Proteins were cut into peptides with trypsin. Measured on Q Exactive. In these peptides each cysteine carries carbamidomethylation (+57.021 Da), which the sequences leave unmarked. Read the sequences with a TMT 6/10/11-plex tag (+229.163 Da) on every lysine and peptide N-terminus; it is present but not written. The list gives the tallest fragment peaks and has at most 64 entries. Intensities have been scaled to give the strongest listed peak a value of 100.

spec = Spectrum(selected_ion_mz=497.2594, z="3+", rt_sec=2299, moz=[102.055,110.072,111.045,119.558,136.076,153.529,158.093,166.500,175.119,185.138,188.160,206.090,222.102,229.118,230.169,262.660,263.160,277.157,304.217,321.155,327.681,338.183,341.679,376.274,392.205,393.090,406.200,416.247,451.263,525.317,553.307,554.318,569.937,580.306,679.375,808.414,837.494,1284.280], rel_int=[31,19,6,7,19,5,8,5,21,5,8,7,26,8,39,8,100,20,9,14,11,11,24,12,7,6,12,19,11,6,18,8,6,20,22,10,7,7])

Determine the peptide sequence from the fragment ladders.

A precursor at m/z 497.2594 with charge 3+ means a neutral mass of 1488.756 Da.

The y series goes from the C-terminus, and its starting value is water plus a proton (19.018):
y1 175.119: +156.101 = R
y2 338.183: +163.064 = Y
y3 451.263: +113.080 = L/I
y4 580.306: +129.043 = E
y5 679.375: +99.069 = V
y6 808.414: +129.039 = E
End of the y ladder to MH+: 681.35 = a gap, left open

Series: b; read from: N-terminus; start: a proton (1.007):
b1 416.247: +415.240 = W with the terminal +229.16
b2 553.307: +137.060 = H

Across the two ladders, b 553.307 to the complement of y 808.414: 129.05 = E

Assigned peptide WHEEVEIYR, theoretical mass 1488.756 Da. Telling L from I takes more than these masses.

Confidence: almost certain
Peaks accounted for:
102.06 imm. E
110.07 imm. H
136.08 imm. Y
158.09 y1-NH3
175.12 y1
229.12 EV internal
230.17 whole tag
277.16 b2^2
321.16 y2-NH3
338.18 y2
341.68 b3^2
406.20 b4^2
416.25 b1
451.26 y3
525.32 a2
553.31 b2
580.31 y4
679.38 y5
808.41 y6